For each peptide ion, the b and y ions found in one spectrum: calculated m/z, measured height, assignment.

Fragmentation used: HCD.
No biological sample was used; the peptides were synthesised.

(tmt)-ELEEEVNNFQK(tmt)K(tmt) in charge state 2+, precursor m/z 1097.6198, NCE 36
picco 359.213: 28 b1; picco 376.276: 100 y1; picco 472.297: 14 b2; picco 601.339: 19 b3; picco 668.411: 4 y7^2
picco 730.382: 19 b4; picco 733.534: 16 y2; picco 797.454: 5 y9^2; picco 859.425: 29 b5; picco 861.592: 10 y3
picco 861.975: 4 y10^2; picco 909.986: 6 b11^2; picco 918.517: 6 y11^2; picco 958.493: 14 b6; picco 1008.661: 12 y4
picco 1072.536: 8 b7; picco 1122.703: 9 y5; picco 1186.579: 8 b8; picco 1236.746: 18 y6; picco 1335.815: 9 y7
picco 1461.706: 5 b10; picco 1464.858: 9 y8; picco 1593.900: 6 y9

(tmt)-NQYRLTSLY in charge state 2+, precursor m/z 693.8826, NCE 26
picco 182.081: 8 y1; picco 295.165: 11 y2; picco 344.213: 12 b1; picco 396.222: 17 b4^2; picco 452.764: 8 b5^2
picco 472.272: 12 b2; picco 483.245: 2 y4; picco 503.288: 14 b6^2; picco 546.804: 36 b7^2; picco 603.346: 100 b8^2
picco 635.335: 7 b3; picco 752.430: 4 y6; picco 791.436: 4 b4; picco 915.493: 9 y7; picco 1005.568: 4 b6
picco 1043.552: 13 y8; picco 1092.600: 4 b7; picco 1205.684: 5 b8

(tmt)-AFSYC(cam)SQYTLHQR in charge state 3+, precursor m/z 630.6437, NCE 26
picco 175.119: 26 y1; picco 220.622: 17 y3^2; picco 277.164: 7 y4^2; picco 301.207: 8 b1; picco 303.178: 48 y2
picco 327.688: 26 y5^2; picco 409.219: 29 y6^2; picco 440.236: 74 y3; picco 448.276: 8 b2; picco 516.765: 21 y8^2
picco 535.308: 50 b3; picco 553.320: 55 y4; picco 596.780: 22 y9^2; picco 654.368: 100 y5; picco 698.371: 100 b4
picco 794.377: 13 b11^2; picco 795.362: 8 y12^2; picco 817.432: 90 y6; picco 858.402: 42 b5; picco 1032.522: 30 y8
picco 1073.492: 35 b7

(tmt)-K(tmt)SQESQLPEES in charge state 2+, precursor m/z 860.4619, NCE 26
picco 235.092: 2 y2; picco 364.135: 1 y3; picco 461.188: 59 y4; picco 509.800: 2 b5^2; picco 573.830: 29 b6^2
picco 574.272: 4 y5; picco 587.428: 3 b1; picco 630.372: 100 b7^2; picco 678.898: 4 b8^2; picco 743.419: 23 b9^2
picco 802.519: 1 b3; picco 807.941: 43 b10^2; picco 931.561: 3 b4; picco 1018.593: 2 b5; picco 1146.652: 9 b6
picco 1259.736: 28 b7

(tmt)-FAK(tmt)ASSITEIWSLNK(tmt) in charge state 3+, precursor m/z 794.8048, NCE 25
picco 376.276: 25 y1; picco 490.319: 25 y2; picco 690.435: 50 y4; picco 697.408: 50 b9^2; picco 753.950: 100 b10^2
picco 846.990: 50 b11^2; picco 876.514: 50 y5; picco 890.506: 25 b12^2

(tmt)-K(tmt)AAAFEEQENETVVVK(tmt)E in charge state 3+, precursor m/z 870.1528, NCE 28
picco 294.218: 2 b1^2; picco 329.736: 3 b2^2; picco 365.255: 7 b3^2; picco 400.773: 12 b4^2; picco 474.308: 16 b5^2
picco 505.318: 65 y2; picco 538.829: 35 b6^2; picco 587.428: 6 b1; picco 603.350: 53 b7^2; picco 604.387: 80 y3
picco 658.465: 3 b2; picco 667.379: 67 b8^2; picco 703.455: 100 y4; picco 729.502: 5 b3; picco 731.901: 85 b9^2
picco 766.904: 2 y11^2; picco 788.922: 49 b10^2; picco 800.539: 6 b4; picco 802.524: 47 y5; picco 853.443: 90 b11^2
picco 903.571: 51 y6; picco 903.967: 51 b12^2; picco 904.959: 13 y13^2; picco 947.608: 5 b5; picco 953.502: 26 b13^2
picco 1003.036: 21 b14^2; picco 1032.614: 16 y7; picco 1052.570: 8 b15^2; picco 1076.651: 7 b6; picco 1146.657: 21 y8
picco 1205.693: 8 b7; picco 1275.699: 8 y9; picco 1333.752: 5 b8; picco 1403.758: 3 y10; picco 1462.794: 3 b9
picco 1532.801: 2 y11

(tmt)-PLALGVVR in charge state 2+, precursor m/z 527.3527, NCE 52
picco 175.119: 100 y1; picco 274.187: 12 y2; picco 327.223: 13 b1; picco 373.256: 5 y3; picco 430.277: 11 y4
picco 440.307: 54 b2; picco 511.344: 78 b3; picco 543.361: 6 y5; picco 614.398: 8 y6; picco 624.428: 23 b4
picco 681.450: 43 b5; picco 727.482: 5 y7; picco 780.518: 2 b6

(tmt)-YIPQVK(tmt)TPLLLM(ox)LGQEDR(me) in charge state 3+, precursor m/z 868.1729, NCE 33
picco 189.135: 59 y1; picco 304.162: 26 y2; picco 393.234: 59 b1; picco 433.204: 2 y3; picco 506.318: 100 b2
picco 561.263: 3 y4; picco 594.381: 56 b6^2; picco 618.284: 13 y5; picco 644.905: 87 b7^2; picco 657.858: 6 y11^2
picco 731.368: 9 y6; picco 749.974: 36 b9^2; picco 806.516: 43 b10^2; picco 830.497: 9 b5; picco 863.058: 33 b11^2
picco 878.404: 8 y7; picco 887.011: 9 y13^2; picco 936.575: 20 b12^2; picco 991.488: 8 y8; picco 993.117: 7 b13^2
picco 1021.628: 4 b14^2; picco 1049.101: 53 y16^2; picco 1105.643: 10 y17^2; picco 1150.179: 7 b16^2; picco 1207.692: 14 b17^2
picco 1314.709: 18 y11; picco 1415.756: 6 y12

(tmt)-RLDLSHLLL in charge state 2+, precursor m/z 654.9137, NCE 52
picco 245.186: 6 y2; picco 364.237: 12 b4^2; picco 386.271: 33 b1; picco 407.753: 19 b5^2; picco 462.282: 54 y8^2
picco 476.282: 4 b6^2; picco 499.355: 12 b2; picco 614.382: 100 b3; picco 727.466: 17 b4; picco 814.498: 23 b5
picco 923.556: 15 y8

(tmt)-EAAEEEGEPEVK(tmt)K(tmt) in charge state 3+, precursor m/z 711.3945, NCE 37
picco 359.213: 24 b1; picco 367.270: 4 y2^2; picco 376.276: 18 y1; picco 416.805: 18 y3^2; picco 430.250: 16 b2
picco 481.326: 1 y4^2; picco 501.287: 16 b3; picco 529.852: 100 y5^2; picco 594.374: 4 y6^2; picco 622.884: 16 y7^2
picco 630.330: 22 b4; picco 687.406: 10 y8^2; picco 733.534: 10 y2; picco 751.927: 8 y9^2; picco 759.372: 20 b5
picco 816.448: 7 y10^2; picco 832.602: 6 y3; picco 851.967: 8 y11^2; picco 878.954: 8 b12^2; picco 887.485: 13 y12^2
picco 888.415: 17 b6; picco 945.436: 15 b7; picco 961.645: 3 y4; picco 1058.697: 22 y5; picco 1074.479: 32 b8
picco 1244.761: 4 y7; picco 1300.574: 5 b10; picco 1373.804: 2 y8; picco 1399.643: 2 b11; picco 1502.847: 1 y9